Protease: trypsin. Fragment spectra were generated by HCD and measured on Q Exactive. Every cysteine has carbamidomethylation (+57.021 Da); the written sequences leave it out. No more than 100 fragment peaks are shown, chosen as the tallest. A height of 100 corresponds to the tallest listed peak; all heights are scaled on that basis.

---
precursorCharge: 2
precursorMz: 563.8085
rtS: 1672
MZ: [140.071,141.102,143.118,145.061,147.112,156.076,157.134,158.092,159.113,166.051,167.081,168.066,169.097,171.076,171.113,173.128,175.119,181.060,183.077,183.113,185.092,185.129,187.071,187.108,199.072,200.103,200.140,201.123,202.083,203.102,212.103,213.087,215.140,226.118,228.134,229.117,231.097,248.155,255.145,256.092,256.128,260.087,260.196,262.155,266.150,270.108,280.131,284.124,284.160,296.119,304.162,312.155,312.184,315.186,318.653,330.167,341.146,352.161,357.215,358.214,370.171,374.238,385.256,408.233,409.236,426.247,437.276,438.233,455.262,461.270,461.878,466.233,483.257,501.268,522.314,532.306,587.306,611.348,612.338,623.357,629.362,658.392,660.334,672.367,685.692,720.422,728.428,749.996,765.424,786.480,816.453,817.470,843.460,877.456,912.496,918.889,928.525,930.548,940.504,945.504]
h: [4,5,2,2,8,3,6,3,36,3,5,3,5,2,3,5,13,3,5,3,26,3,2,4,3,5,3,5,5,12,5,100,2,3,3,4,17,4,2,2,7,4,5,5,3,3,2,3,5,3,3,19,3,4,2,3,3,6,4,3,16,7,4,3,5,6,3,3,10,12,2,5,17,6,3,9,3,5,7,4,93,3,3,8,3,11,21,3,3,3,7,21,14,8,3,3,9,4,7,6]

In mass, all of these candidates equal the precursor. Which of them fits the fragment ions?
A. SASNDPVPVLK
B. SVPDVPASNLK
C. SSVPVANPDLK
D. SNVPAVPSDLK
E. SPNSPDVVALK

The answer is B, SVPDVPASNLK.

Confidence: very high, 99%
What each peak is: y1 147.11, y2 260.20, y3 374.24, y4 461.27, y5 532.31, y6 629.36, y6²⁺ 315.19, y7 728.43, y8 843.46, y9 940.50, b2 187.11, b3 284.16, y3-NH3 357.22, y6-H2O 611.35, y6-NH3 612.34, b2-H2O 169.10, b3-H2O 266.15, a2 159.11, int(PAS) 256.13, int(VPD) 312.16, int(PASN) 370.17, int(PASNL) 483.26